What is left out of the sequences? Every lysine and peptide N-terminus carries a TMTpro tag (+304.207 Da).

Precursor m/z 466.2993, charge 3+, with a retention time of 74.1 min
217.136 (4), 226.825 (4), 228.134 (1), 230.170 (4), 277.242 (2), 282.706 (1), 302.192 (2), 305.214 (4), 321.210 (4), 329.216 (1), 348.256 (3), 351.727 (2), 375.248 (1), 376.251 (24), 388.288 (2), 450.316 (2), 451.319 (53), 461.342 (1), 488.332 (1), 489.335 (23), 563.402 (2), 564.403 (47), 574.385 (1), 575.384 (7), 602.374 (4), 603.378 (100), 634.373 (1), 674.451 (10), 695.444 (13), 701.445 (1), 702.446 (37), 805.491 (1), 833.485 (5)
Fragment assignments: internal LN (228.134); y(2)^2 (282.706); tag ion (305.214); a(1) (348.256); b(1) (376.251); y(1) (451.319); a(2) (461.342); b(2) (489.335); y(2) (564.403); a(3) (575.384); b(3) (603.378); a(4) (674.451); y(3) (695.444); b(4) (702.446); a(5) (805.491); b(5) (833.485)
Ranked matches:
1. ALNVMLK	99%
Formula: C51[13C]14H115N11[15N]4O15S | Explained intensity: 90% | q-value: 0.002

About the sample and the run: Proteins were cut into peptides with trypsin. Measured on Orbitrap Fusion Lumos.